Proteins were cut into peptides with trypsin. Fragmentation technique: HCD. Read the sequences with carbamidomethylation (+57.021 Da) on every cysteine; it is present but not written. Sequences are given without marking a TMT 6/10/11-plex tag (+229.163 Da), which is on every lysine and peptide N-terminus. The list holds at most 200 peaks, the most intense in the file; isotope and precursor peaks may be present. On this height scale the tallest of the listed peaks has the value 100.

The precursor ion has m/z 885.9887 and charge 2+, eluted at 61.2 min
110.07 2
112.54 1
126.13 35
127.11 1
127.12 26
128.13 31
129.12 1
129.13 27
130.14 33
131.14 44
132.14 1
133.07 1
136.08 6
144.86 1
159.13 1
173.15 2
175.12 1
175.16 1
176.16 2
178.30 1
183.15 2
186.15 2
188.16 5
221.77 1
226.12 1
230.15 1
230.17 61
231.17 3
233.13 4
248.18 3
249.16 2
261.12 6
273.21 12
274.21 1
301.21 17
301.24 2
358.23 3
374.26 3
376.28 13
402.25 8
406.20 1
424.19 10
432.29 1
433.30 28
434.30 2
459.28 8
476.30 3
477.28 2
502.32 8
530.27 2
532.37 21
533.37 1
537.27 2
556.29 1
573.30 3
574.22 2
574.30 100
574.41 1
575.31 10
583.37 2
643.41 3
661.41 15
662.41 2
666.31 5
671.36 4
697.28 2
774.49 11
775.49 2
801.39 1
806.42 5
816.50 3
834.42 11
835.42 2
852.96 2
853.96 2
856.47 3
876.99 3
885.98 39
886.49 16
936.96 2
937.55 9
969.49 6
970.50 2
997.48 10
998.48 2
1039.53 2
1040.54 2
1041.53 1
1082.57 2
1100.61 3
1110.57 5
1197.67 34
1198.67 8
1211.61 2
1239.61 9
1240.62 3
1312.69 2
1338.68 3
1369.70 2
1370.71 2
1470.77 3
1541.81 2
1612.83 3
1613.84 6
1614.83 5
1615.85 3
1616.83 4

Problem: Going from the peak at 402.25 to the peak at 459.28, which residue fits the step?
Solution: They sit 57.03 apart, and that matches glycine (G) (residue mass 57.02).

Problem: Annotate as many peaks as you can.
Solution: y1 (376.28) | y2 (433.30) | y3 (532.37) | y4 (661.41) | y5 (774.49) | y6 (937.55) | y7 (1100.61) | y8 (1197.67) | y9 (1312.69) | y11 (1470.77) | b1 (301.21) | b2 (402.25) | b3 (459.28) | b4 (574.30) | b5 (671.36) | b6 (834.42) | b7 (997.48) | b8 (1110.57) | b9 (1239.61) | b10 (1338.68) | b4-18 (556.29) | a1 (273.21) | a2 (374.26) | a6 (806.42) | a7 (969.49) | a8 (1082.57) | a9 (1211.61) | parent-18^2+ (876.99) | parent^2+ (885.98) | int(PY-28) (233.13) | int(PY) (261.12) | int(YLE) (406.20) | int(PYY) (424.19) | int(PYYL) (537.27) | int(PYYLE) (666.31) | Y immonium (136.08) | cleaved tag (230.17) | reporter ion (126.13) | reporter ion (127.12) | reporter ion (128.13) | reporter ion (129.13) | reporter ion (130.14) | reporter ion (131.14) | reporter ion isotope (132.14) | cleaved tag isotope (231.17) | a1 isotope (274.21) | y3 isotope (533.37) | b4 isotope (575.31) | y4 isotope (662.41) | y5 isotope (775.49) | b6 isotope (835.42) | parent^2+ isotope (886.49) | a7 isotope (970.50) | b7 isotope (998.48) | y8 isotope (1198.67) | b9 isotope (1240.62)

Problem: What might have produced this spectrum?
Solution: ATGDPYYLEVGK
Estimated probability: 99%

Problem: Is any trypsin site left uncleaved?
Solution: No.